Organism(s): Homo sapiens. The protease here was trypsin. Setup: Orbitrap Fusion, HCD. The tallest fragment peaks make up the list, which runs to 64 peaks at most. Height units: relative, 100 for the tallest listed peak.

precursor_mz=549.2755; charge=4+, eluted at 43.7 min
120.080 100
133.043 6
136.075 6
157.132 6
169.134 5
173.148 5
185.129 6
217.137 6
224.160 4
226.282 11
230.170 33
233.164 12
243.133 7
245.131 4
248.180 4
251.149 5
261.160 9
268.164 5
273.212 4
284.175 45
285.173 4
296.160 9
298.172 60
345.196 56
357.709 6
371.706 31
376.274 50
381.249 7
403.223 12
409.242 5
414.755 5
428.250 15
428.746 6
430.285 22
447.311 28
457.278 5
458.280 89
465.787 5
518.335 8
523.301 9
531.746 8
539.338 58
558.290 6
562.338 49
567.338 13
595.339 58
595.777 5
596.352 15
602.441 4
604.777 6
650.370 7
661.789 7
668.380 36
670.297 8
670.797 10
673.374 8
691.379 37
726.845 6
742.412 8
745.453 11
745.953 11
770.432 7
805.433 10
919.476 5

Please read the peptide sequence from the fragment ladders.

A precursor at m/z 549.2755 with charge 4+ means a neutral mass of 2193.073 Da.

Start at 19.018 (water plus a proton) and follow the y series from the C-terminus:
y1 376.274: +357.256 = K(+229.16)
y2 539.338: +163.064 = Y
y3 668.380: +129.042 = E
y4 805.433: +137.053 = H
y5 919.476: +114.043 = N
What remains between the final y ion and the whole peptide (MH+)? 1274.60 = a gap that this step does not resolve

b series read N-terminus first; origin at a proton (1.007):
b1 345.196: +344.189 = D with the terminal +229.16
b2 458.280: +113.084 = L/I
b3 595.339: +137.059 = H
b4 742.412: +147.073 = F

b 742.412 plus y 919.476 differs from the neutral mass plus two protons by 533.20 = a gap that this step does not resolve

These steps get as far as (tmt)-DLHF<533.20>NHEYK(tmt), leaving the gaps open. L = Leu or Ile.

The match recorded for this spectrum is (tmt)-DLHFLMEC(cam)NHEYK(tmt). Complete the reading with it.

Gap 533.20 -> LMEC(cam) (533.198)
The peptide's calculated mass is 2193.075 Da.

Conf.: high, 99%
Fragment matches: 120.080 (F immonium), 133.043 (C(cam) immonium), 136.075 (Y immonium), 217.137 (internal LM-CO), 230.170 (whole tag), 233.164 (internal FL-CO), 245.131 (internal LM), 251.149 (internal LH), 261.160 (internal FL), 298.172 (b3++), 345.196 (b1), 371.706 (b4++), 376.274 (y1), 403.223 (y4++), 428.250 (b5++), 430.285 (a2), 458.280 (b2), 531.746 (y6-NH3++), 539.338 (y2), 558.290 (b7++), 567.338 (a3), 595.339 (b3), 595.777 (y7-H2O++), 604.777 (y7++), 650.370 (y3-H2O), 661.789 (y8-NH3++), 668.380 (y3), 670.297 (y8++), 670.797 (y8++ isotope), 726.845 (y9++), 742.412 (b4), 805.433 (y4), 919.476 (y5)